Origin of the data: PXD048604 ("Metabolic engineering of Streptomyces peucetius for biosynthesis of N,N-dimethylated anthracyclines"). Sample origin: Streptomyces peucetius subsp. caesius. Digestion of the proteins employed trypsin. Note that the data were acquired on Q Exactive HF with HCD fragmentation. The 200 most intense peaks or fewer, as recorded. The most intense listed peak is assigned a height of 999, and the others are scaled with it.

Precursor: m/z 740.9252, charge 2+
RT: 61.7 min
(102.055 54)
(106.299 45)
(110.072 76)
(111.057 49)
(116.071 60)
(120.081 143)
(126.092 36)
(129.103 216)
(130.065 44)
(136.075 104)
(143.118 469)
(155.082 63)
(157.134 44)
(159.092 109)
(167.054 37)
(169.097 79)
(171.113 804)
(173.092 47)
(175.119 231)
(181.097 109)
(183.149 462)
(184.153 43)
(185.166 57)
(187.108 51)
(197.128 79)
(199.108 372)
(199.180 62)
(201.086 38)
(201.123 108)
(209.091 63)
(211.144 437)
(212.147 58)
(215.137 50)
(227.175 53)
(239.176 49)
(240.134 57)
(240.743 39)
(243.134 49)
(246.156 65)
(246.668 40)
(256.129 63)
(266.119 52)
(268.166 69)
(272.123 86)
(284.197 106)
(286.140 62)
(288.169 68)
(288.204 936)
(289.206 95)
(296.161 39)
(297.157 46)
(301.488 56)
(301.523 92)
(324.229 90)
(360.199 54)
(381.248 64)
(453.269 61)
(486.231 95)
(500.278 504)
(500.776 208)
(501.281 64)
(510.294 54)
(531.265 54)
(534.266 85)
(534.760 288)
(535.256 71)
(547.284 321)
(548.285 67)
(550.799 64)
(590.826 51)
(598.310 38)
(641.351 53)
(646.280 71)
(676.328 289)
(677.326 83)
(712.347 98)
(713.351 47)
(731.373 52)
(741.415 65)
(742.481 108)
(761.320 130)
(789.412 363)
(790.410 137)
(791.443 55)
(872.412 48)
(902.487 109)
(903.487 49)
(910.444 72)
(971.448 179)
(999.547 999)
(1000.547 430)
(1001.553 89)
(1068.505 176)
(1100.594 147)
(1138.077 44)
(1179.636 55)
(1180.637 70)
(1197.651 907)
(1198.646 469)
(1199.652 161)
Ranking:
- GLLPTPLLEGSDLR: 0.99
Modifications: none
Chemical formula: C66H113N17O21
Calculated mass: 1479.8297 Da
Precursor error: +4.2 ppm
Share of listed intensity explained: 70%
Bond coverage: 10 of 13
Order taken from the database: G1-L2, G10-D12
Marked peaks: y1 (175.119), y2 (288.204), y5 (547.284), y6 (676.328), y7 (789.412), y8 (902.487), y9 (999.547), y9++ (500.278), y10 (1100.594), y10++ (550.799), y11 (1197.651), b2 (171.113), b3 (284.197), b4 (381.248), y11-H2O (1179.636), a2 (143.118), internal PT-H2O (181.097), internal LP-CO (183.149), internal PT (199.108), internal LL-CO (199.180), internal LP (211.144), internal LE-CO (215.137), internal LL (227.175), internal LE (243.134), internal PTP (296.161), internal LLP (324.229), internal PLLE (453.269), internal PLLEG (510.294), E immonium (102.055), internal LP-CO M+1 (184.153), internal LP M+1 (212.147), y2 M+1 (289.206), y9++ M+1 (500.776), y9++ M+2 (501.281), y5 M+1 (548.285), y6 M+1 (677.326), y7 M+1 (790.410), y8 M+1 (903.487), y9 M+1 (1000.547), y9 M+2 (1001.553), y11-H2O M+1 (1180.637), y11 M+1 (1198.646), y11 M+2 (1199.652)